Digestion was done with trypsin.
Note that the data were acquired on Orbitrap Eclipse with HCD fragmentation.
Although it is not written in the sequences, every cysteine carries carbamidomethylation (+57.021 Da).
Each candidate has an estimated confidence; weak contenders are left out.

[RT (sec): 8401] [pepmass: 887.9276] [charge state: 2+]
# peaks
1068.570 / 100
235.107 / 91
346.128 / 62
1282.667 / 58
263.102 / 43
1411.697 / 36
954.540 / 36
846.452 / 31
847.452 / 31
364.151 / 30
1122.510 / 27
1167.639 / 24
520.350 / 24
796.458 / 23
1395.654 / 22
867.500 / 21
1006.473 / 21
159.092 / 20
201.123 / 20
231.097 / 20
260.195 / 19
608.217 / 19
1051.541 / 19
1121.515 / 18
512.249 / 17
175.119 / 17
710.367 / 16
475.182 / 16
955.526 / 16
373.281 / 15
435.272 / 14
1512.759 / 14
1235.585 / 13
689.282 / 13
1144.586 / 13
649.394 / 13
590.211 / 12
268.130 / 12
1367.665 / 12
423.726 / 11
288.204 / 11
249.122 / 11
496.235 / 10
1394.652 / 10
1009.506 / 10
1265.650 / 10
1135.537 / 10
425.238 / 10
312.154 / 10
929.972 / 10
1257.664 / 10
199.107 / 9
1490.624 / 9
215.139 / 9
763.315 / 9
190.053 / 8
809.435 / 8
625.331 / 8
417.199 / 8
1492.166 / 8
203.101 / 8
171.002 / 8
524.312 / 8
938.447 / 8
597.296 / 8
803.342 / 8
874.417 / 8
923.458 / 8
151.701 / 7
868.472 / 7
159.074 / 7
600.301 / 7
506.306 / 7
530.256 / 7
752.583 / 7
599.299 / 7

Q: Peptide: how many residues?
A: 15 residues in total.

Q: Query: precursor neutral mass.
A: It is 1773.841 Da, since (m/z − 1.00728) × 2 gives that value.

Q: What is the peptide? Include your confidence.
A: DFTEDVNSAFEFLLK [very strong, 99%]

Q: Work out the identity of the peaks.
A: int. TE-CO at 203.10 | int. TE at 231.10 | a2+ at 235.11 | int. FT at 249.12 | y2+ at 260.20 | b2+ at 263.10 | b3+ at 364.15 | y3+ at 373.28 | b4-H2O+ at 475.18 | y4+ at 520.35 | b5-H2O+ at 590.21 | b5+ at 608.22 | y5+ at 649.39 | b6-H2O+ at 689.28 | y6+ at 796.46 | y7+ at 867.50 | y8+ at 954.54 | y9-NH3+ at 1051.54 | y9+ at 1068.57 | y10+ at 1167.64 | y11-NH3+ at 1265.65 | y11+ at 1282.67 | y12+ at 1411.70 | y13+ at 1512.76

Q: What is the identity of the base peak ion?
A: The peak at m/z 1068.570 comes from y9+, that is, the last 9 residues (NSAFEFLLK), charge 1+.

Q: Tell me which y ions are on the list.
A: y2, y3, y4, y5, y6, y7, y8, y9, y10, y11, y12 and y13.

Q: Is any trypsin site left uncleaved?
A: Zero.

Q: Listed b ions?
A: b2, b3 and b5.